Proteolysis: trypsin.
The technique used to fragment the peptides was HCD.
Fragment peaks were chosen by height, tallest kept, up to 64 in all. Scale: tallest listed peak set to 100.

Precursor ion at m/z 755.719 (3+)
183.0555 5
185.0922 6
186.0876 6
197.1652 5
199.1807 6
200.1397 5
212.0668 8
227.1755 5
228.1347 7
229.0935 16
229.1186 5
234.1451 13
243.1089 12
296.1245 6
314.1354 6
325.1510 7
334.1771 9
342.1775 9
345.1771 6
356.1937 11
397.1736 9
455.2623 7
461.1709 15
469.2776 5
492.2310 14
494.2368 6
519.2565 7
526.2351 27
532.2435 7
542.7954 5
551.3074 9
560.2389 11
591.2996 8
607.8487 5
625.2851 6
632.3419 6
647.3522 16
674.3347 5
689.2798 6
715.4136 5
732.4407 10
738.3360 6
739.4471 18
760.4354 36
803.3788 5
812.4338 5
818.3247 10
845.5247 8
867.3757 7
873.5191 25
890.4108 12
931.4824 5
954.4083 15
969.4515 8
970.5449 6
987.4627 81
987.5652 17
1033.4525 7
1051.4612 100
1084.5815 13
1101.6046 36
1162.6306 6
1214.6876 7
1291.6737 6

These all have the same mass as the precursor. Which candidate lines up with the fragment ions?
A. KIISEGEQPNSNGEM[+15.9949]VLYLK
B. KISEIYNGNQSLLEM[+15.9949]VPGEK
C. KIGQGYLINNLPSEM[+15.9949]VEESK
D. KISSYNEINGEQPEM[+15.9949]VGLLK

Option: C; peptide: KIGQGYLINNLPSEM[+15.9949]VEESK. The b and y ions that match come to 0 for A, 0 for B, 16 for C and 0 for D.

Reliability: firm, 99%
Marked peaks: 185.09 is PS internal, 186.09 is GQ internal, 199.18 is LI-CO internal, 200.14 is IN-CO internal, 227.18 is LI internal, 228.13 is IN internal, 229.09 is NN internal, 229.12 is VE internal, 234.15 is y2, 243.11 is GQG internal, 296.12 is PSE-H2O internal, 314.14 is PSE internal, 334.18 is GYL internal, 342.18 is INN internal, 345.18 is y3-H2O, 356.19 is IGQG internal, 455.26 is LINN internal, 461.17 is PSEM[+15.9949] internal, 492.23 is y4, 494.24 is y9-CH4SO++, 526.24 is y9++, 542.80 is b10-NH3++, 551.31 is b10++, 560.24 is PSEM[+15.9949]V internal, 591.30 is y5, 607.85 is b11++, 647.35 is b6, 674.33 is y6-CH4SO, 689.28 is PSEM[+15.9949]VE internal, 732.44 is a7, 738.34 is y6, 760.44 is b7, 803.38 is y7-CH4SO, 845.52 is a8, 867.38 is y7, 873.52 is b8, 890.41 is y8-CH4SO, 954.41 is y8, 970.54 is b9-NH3, 987.46 is y9-CH4SO, 987.57 is b9, 1033.45 is y9-H2O, 1051.46 is y9, 1084.58 is b10-NH3, 1101.60 is b10, 1214.69 is b11